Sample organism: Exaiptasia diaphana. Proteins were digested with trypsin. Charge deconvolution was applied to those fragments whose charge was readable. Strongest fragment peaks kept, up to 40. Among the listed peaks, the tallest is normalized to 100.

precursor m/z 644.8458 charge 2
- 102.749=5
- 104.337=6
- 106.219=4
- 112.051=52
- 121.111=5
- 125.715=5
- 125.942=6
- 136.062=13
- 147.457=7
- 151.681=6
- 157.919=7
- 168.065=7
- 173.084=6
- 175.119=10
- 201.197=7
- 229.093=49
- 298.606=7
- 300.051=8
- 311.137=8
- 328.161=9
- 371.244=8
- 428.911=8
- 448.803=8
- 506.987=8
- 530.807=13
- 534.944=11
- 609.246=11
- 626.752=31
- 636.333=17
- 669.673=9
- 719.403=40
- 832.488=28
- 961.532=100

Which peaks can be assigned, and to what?
m/z 175.119: y1+ +R
m/z 719.403: y6+
m/z 832.488: y7+ +I
m/z 961.532: y8+ +E
m/z 530.807: y9++ +V
m/z 229.093: b2+ +NN
m/z 328.161: b3+ +V
m/z 311.137: b3-NH3+
m/z 636.333: precursor-NH3++

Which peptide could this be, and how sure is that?
NNVEITTVKDR
Confidence: confident, 99%